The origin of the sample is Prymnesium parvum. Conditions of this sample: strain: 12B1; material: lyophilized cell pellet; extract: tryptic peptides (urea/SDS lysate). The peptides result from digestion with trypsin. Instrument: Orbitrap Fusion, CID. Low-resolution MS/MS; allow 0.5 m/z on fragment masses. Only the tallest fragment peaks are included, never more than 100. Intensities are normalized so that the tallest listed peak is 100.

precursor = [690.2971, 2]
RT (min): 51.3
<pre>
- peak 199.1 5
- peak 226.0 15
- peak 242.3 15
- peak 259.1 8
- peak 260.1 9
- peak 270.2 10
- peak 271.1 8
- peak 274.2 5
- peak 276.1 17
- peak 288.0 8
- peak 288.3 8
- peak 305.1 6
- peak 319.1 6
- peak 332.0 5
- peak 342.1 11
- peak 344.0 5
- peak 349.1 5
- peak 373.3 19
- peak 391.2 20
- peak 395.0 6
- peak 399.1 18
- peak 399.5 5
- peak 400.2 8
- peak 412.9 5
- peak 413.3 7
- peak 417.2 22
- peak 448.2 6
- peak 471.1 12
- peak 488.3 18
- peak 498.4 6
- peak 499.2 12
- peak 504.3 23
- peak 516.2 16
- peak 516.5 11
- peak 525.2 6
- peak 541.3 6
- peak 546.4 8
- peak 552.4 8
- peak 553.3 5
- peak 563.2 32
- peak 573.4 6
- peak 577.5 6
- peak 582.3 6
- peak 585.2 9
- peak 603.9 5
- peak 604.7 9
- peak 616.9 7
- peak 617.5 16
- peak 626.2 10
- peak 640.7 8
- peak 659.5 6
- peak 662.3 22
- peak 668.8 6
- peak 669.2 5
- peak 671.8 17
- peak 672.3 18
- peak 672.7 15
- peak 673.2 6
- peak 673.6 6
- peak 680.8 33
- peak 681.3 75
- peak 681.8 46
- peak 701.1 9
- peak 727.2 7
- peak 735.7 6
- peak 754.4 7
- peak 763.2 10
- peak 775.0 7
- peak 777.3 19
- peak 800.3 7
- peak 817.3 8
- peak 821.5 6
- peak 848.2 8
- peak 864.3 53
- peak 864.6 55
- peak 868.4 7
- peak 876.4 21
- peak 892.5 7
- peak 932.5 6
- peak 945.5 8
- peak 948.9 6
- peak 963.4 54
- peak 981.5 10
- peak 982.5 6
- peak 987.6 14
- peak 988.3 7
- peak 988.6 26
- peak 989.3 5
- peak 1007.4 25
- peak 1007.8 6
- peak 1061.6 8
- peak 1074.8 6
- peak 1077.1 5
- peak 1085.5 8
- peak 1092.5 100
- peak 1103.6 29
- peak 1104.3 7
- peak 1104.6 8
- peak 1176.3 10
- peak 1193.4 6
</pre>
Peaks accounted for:
260.1 a2
270.2 b2-H2O
319.1 y3
399.1 b3-H2O
417.2 b3
448.2 y4
488.3 a4
516.2 b4
563.2 y5
585.2 b5-H2O
662.3 y6
681.3 prec-H2O^2+
777.3 y7
817.3 b7
864.6 y8
932.5 b8
945.5 y9-H2O
963.4 y9
1092.5 y10
1193.4 y11
Peptide matches:
  WTEVSDVDEDGK - 99%
Theoretical neutral mass: 1378.5889 Da
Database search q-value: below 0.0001
Organism: Prymnesium parvum
Stretches of unproven order: D10-K12